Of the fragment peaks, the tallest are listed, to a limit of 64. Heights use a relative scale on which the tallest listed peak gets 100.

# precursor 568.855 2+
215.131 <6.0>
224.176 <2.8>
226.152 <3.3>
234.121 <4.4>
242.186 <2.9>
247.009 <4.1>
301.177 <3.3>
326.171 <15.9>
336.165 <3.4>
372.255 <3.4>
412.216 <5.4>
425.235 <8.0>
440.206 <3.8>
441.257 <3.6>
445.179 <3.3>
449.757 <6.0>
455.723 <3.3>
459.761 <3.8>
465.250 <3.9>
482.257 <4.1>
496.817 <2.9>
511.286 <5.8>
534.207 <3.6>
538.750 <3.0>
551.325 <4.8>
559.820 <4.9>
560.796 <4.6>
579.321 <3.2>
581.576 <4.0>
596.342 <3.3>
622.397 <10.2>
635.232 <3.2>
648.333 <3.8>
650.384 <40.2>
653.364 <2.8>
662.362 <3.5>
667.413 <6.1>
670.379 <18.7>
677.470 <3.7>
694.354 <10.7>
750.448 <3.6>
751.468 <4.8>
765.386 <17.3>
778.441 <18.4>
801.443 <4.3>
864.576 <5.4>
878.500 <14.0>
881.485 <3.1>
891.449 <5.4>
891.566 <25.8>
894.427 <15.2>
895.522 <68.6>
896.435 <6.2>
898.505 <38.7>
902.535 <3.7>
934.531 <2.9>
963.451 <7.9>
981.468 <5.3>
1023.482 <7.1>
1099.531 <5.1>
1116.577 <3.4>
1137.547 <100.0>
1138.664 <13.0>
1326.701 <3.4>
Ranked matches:
#1 LKPKPIDVQV 50%
Matched peaks:
m/z 670.379: y6
m/z 895.522: y8 +PK
m/z 242.186: b2 +LK
m/z 677.470: b6
m/z 891.566: b8 +DV
m/z 878.500: y8-NH3
m/z 224.176: b2-H2O
m/z 326.171: internal-PID
m/z 650.384: internal-PKPIDV

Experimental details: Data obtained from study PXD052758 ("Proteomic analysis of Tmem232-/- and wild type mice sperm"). Sample source (organism): Mus musculus. Sample details: material: sperm from caudal epididymis; time: 8 weeks old; multiplexed genotypes: Tmem232 knockout and wild type. Protease used: trypsin. Instrument used: timsTOF Pro. Where isotope peaks gave a fragment's charge, it was converted to its singly charged m/z.